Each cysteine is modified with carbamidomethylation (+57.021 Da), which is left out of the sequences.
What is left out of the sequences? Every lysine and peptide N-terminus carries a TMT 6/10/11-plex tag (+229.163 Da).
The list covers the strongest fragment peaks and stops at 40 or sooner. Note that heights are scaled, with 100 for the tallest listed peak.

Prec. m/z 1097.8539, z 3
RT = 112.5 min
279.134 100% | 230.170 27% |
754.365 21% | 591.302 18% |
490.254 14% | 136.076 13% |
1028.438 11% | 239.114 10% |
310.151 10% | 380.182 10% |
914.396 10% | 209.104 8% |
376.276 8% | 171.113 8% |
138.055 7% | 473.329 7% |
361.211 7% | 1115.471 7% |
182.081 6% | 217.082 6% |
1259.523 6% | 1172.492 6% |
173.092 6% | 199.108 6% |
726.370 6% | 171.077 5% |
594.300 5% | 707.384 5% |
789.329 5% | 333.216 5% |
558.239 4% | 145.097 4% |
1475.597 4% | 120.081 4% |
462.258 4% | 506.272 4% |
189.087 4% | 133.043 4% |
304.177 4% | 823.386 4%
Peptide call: METYCNSGSTDTSSVINAVTHALTAATPY
ID confidence: 90%
Mods: only the fixed ones
Precursor error: +3.8 ppm
Intensity explained: 86%
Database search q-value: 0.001
Precursor neutral mass: 3290.540 Da
Ion assignments: 133.043 (imm. C(cam)), 136.076 (imm. Y), 145.097 (internal-TA-CO), 171.077 (internal-ST-H2O), 171.113 (internal-AV), 173.092 (internal-TA), 182.081 (y1), 189.087 (internal-ST), 199.108 (internal-TP), 209.104 (internal-HA), 217.082 (internal-TD), 230.170 (cleaved tag), 239.114 (internal-TH), 279.134 (y2), 310.151 (internal-THA), 333.216 (a1), 361.211 (b1), 380.182 (y3), 462.258 (a2), 490.254 (b2), 591.302 (b3), 726.370 (a4), 754.365 (b4), 914.396 (b5), 1028.438 (b6), 1115.471 (b7), 1172.492 (b8), 1259.523 (b9), 1475.597 (b11)

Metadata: Species: Mus musculus. Sample details: material: liver. Proteins were proteolysed with trypsin. The experiment used Q Exactive HF as its mass spectrometer.